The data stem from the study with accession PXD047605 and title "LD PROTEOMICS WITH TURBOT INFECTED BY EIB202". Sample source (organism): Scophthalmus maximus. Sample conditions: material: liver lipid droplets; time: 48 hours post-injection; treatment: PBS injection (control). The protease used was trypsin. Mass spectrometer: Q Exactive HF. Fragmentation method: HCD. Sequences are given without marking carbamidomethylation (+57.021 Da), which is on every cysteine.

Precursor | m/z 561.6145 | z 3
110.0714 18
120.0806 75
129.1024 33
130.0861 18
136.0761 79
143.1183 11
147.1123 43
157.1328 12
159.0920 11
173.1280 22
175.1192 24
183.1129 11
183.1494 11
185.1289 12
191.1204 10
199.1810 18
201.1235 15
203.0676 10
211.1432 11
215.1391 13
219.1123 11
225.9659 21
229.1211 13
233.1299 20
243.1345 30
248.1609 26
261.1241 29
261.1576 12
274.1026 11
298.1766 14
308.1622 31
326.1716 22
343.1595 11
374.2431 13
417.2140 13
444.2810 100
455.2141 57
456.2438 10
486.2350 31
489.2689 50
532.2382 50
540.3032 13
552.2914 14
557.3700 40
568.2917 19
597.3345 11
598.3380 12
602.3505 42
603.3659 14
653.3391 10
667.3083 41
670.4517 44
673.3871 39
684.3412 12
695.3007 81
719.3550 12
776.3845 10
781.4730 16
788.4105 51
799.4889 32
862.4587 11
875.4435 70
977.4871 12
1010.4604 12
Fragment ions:
y1-H2O 129.1024
y1-NH3 130.0861
imm Y 136.0761
y1 147.1123
a2 233.1299
b2 261.1241
SDA internal 274.1026
IDN internal 343.1595
y3 374.2431
b4 417.2140
IDNI internal 456.2438
y4 489.2689
b5 532.2382
y5 602.3505
a6 667.3083
y6 673.3871
b6 695.3007
y7 788.4105
y8 875.4435
b9 1010.4604
Call: PYVGDYLSDAIDNIK, probability 99%
Mods: none | Theoretical neutral mass: 1681.8199 Da | Mass error: +1.0 ppm | Intensity explained: 43% | Bond coverage: 11 of 14 | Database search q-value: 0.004